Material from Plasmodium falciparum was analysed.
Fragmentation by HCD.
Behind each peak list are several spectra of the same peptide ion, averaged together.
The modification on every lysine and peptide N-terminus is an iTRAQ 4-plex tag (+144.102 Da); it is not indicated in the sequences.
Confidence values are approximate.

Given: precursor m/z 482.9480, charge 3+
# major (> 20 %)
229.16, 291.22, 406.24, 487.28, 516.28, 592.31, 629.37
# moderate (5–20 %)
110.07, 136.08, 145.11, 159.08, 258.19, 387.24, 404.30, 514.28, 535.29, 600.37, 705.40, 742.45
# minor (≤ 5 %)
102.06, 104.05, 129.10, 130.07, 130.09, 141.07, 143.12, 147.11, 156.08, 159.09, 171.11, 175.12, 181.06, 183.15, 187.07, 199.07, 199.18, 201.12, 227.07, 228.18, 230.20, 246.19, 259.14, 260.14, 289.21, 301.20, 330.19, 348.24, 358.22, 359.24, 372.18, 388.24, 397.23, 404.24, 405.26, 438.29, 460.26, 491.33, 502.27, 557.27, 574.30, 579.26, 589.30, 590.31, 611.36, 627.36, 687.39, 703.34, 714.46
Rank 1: IEEIIIGEDK (confidence 99%)
Elemental formula: C59[13C]6H111N13[15N]2O21; Calculated mass: 1445.8221 Da; Cleavages seen: 9 of 9; Order not shown by the fragments: none
Assignments: 516.28 b3; 291.22 y1; 629.37 b4; 592.31 y4; 406.24 y2; 705.40 y5; 145.11 whole tag; 742.45 b5; 535.29 y3; 387.24 b2; 258.19 b1; 159.08 int GE-CO; 102.06 imm. E; 187.07 int GE; 230.20 a1; 574.30 y4-H2O; 171.11 int IG; 143.12 int IG-CO; 388.24 y2-H2O; 259.14 y3-H2O++; 611.36 b4-H2O; 687.39 y5-H2O; 714.46 a5; 372.18 int EEI; 359.24 a2; 397.23 y9+++